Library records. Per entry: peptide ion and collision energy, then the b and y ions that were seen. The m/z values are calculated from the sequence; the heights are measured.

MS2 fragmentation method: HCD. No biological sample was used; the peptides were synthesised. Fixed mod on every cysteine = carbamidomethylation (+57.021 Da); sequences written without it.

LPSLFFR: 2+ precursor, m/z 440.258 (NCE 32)
175.119/9 (y1);
211.144/6 (b2);
291.674/1 (y4^2);
298.176/5 (b3);
322.187/5 (y2);
383.716/48 (y6^2);
411.260/1 (b4);
469.256/26 (y3);
582.340/32 (y4);
669.372/100 (y5);
766.425/34 (y6)

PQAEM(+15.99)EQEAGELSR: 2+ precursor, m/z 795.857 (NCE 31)
175.119/12 (y1);
226.119/100 (b2);
262.151/12 (y2);
297.156/38 (b3);
375.235/19 (y3);
426.198/24 (b4);
504.278/6 (y4);
561.299/30 (y5);
573.234/7 (b5);
583.261/2 (y10^2);
632.336/41 (y6);
647.783/1 (y11^2);
683.301/1 (y12^2);
702.276/6 (b6);
747.330/4 (y13^2);
761.379/36 (y7);
830.335/5 (b7);
889.437/35 (y8);
959.378/6 (b8);
1018.480/37 (y9);
1030.415/3 (b9);
1165.515/22 (y10);
1216.479/4 (b11);
1294.558/20 (y11);
1329.563/2 (b12);
1365.595/53 (y12);
1493.654/3 (y13)

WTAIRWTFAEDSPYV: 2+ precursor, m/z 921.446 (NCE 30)
281.150/32 (y2);
288.134/9 (b2);
378.202/100 (y3);
465.234/11 (y4);
628.357/11 (b5);
689.333/6 (b11^2);
732.849/10 (b12^2);
814.436/5 (b6);
915.484/15 (b7);
1062.552/13 (b8);
1133.589/12 (b9);
1262.632/17 (b10);
1377.659/43 (b11);
1464.691/46 (b12)

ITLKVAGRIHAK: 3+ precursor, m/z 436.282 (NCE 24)
147.113/9 (y1);
215.139/18 (b2);
218.150/5 (y2);
376.730/3 (y7^2);
426.264/15 (y8^2);
490.312/37 (y9^2);
545.348/14 (b10^2);
546.854/100 (y10^2);
580.867/22 (b11^2);
597.378/99 (y11^2);
681.415/2 (y6);
752.453/6 (y7);
851.521/6 (y8)

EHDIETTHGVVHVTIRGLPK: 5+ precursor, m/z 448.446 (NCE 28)
147.113/41 (y1);
244.166/60 (y2);
267.109/44 (b2);
340.882/19 (y9^3);
342.232/4 (y6^2);
373.905/4 (y10^3);
382.136/20 (b3);
392.756/79 (y7^2);
425.935/23 (y12^3);
442.290/88 (y8^2);
471.621/100 (y13^3);
505.304/27 (y14^3);
510.723/7 (b9^2);
510.819/39 (y9^2);
538.986/28 (y15^3);
560.257/16 (b10^2);
560.353/13 (y10^2);
582.000/49 (y16^3);
609.791/16 (b11^2);
624.262/17 (b5);
638.398/50 (y12^2);
683.456/6 (y6);
706.928/12 (y13^2);
784.504/38 (y7);
883.572/19 (y8)

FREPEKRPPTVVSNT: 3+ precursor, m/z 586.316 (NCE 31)
120.066/20 (y1);
234.108/11 (y2);
304.177/1 (b2);
321.140/5 (y3);
330.161/1 (b5^2);
420.209/1 (y4);
433.219/4 (b3);
472.259/6 (b7^2);
569.312/1 (b9^2);
619.836/8 (b10^2);
620.325/4 (y6);
659.315/9 (b5);
669.370/65 (b11^2);
718.904/100 (b12^2);
762.420/48 (b13^2);
805.436/8 (y14^2);
814.430/1 (y8);
819.442/52 (b14^2);
943.511/1 (b7)

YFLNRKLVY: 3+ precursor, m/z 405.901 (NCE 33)
182.081/100 (y1);
281.150/43 (y2);
311.139/8 (b2);
396.740/8 (y6^2);
453.282/55 (y7^2);
468.277/8 (b7^2);
522.329/8 (y4);
526.816/56 (y8^2);
678.430/9 (y5);
792.473/71 (y6);
822.462/6 (b6);
905.557/20 (y7)

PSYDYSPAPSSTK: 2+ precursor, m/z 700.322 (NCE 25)
147.113/3 (y1);
185.092/37 (b2);
248.160/4 (y2);
335.193/4 (y3);
344.187/1 (y7^2);
348.155/13 (b3);
422.225/2 (y4);
463.182/54 (b4);
469.235/1 (y9^2);
519.277/41 (y5);
590.314/5 (y6);
626.246/29 (b5);
651.796/2 (y12^2);
687.367/100 (y7);
713.278/29 (b6);
774.399/73 (y8);
810.330/1 (b7);
881.368/14 (b8);
937.463/44 (y9);
978.420/1 (b9);
1052.490/35 (y10);
1065.452/1 (b10);
1152.484/1 (b11);
1215.553/43 (y11);
1253.532/2 (b12);
1302.585/28 (y12)

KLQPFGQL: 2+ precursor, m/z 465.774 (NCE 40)
132.102/60 (y1);
234.152/1 (b4^2);
242.186/17 (b2);
260.160/5 (y2);
317.182/5 (y3);
370.245/100 (b3);
464.250/3 (y4);
467.298/25 (b4);
561.303/11 (y5);
614.366/13 (b5);
671.388/15 (b6);
799.446/8 (b7)

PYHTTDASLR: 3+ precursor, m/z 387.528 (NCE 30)
175.119/48 (y1);
199.595/16 (b3^2);
250.119/9 (b4^2);
261.123/5 (b2);
288.203/24 (y2);
358.156/38 (b6^2);
375.235/80 (y3);
398.182/33 (b3);
446.272/97 (y4);
450.730/7 (y8^2);
499.230/8 (b4);
532.262/14 (y9^2);
561.299/100 (y5);
662.347/30 (y6);
715.305/12 (b6);
763.394/34 (y7)

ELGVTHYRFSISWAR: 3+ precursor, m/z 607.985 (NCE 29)
175.119/6 (y1);
243.134/8 (b2);
246.156/1 (y2);
260.137/1 (y4^2);
300.155/6 (b3);
399.224/1 (b4);
432.235/2 (y3);
478.751/1 (b8^2);
500.271/1 (b5);
511.780/5 (y8^2);
519.267/8 (y4);
552.285/1 (b9^2);
593.312/20 (y9^2);
595.801/1 (b10^2);
632.352/4 (y5);
661.841/27 (y10^2);
695.859/1 (b12^2);
712.365/71 (y11^2);
719.383/2 (y6);
761.899/9 (y12^2);
790.410/100 (y13^2);
824.418/1 (b14^2);
846.952/5 (y14^2);
866.452/3 (y7);
1103.563/1 (b9)

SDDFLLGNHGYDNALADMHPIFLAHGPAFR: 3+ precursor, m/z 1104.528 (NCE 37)
175.119/16 (y1);
203.066/9 (b2);
318.093/52 (b3);
322.187/5 (y2);
465.162/20 (b4);
490.277/8 (y4);
508.277/5 (y9^2);
547.299/24 (y5);
578.246/11 (b5);
613.346/15 (y11^2);
684.358/25 (y6);
755.395/24 (y7);
760.326/9 (b14^2);
868.479/16 (y8);
1015.547/29 (y9);
1225.684/100 (y11);
1362.743/7 (y12);
1493.783/6 (y13);
1519.645/5 (b14);
1818.793/5 (b17)

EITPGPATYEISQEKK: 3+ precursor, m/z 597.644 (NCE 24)
147.113/1 (y1);
243.134/7 (b2);
275.208/1 (y2);
310.174/1 (y5^2);
344.182/3 (b3);
366.716/1 (y6^2);
404.250/1 (y3);
512.769/1 (y8^2);
532.309/1 (y4);
563.293/1 (y9^2);
598.812/1 (y10^2);
619.341/1 (y5);
647.338/7 (y11^2);
675.849/11 (y12^2);
724.375/100 (y13^2);
732.425/1 (y6);
774.899/36 (y14^2);
831.441/1 (y15^2);
861.468/1 (y7);
1024.531/1 (y8);
1125.579/1 (y9);
1293.668/1 (y11);
1350.690/1 (y12)

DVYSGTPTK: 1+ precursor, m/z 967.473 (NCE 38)
147.113/39 (y1);
215.103/25 (b2);
248.160/46 (y2);
345.213/100 (y3);
378.166/10 (b3);
590.314/10 (y6)